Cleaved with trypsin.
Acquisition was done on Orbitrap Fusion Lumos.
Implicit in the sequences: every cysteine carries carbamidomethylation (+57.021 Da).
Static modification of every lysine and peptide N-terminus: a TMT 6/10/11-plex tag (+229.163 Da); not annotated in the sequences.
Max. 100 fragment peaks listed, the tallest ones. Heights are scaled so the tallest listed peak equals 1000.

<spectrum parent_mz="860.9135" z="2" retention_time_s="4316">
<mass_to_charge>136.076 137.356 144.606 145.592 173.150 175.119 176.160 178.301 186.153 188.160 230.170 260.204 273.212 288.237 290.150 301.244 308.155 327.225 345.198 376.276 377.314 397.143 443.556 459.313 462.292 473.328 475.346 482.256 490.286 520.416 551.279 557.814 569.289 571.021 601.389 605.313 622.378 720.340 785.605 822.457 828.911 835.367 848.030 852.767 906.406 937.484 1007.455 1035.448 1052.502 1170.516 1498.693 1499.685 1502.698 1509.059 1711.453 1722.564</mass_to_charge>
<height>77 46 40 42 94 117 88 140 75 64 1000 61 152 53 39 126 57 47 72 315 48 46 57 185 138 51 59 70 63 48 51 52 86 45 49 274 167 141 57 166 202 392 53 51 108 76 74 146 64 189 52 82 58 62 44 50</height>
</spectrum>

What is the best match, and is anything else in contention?
PYDDDAEYM[+15.9949]K (high)

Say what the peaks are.
immonium Y at 136.08 | intact tag at 230.17 | b1 at 327.23 | y1 at 376.28 | y2-CH4SO at 459.31 | a2 at 462.29 | b2 at 490.29 | b3 at 605.31 | y3-CH4SO at 622.38 | b4 at 720.34 | y5-CH4SO at 822.46 | precursor-CH4SO++ at 828.91 | b5 at 835.37 | b6 at 906.41 | y6-CH4SO at 937.48 | a7 at 1007.46 | b7 at 1035.45

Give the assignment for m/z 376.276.
Assignment for m/z 376.276: y1, i.e. the last residue (K), charge 1+.

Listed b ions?
b1, b2, b3, b4, b5, b6 and b7.

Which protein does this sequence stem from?
Protein flightless-1 homolog (Flii, Q9JJ28), residues 1155 to 1164.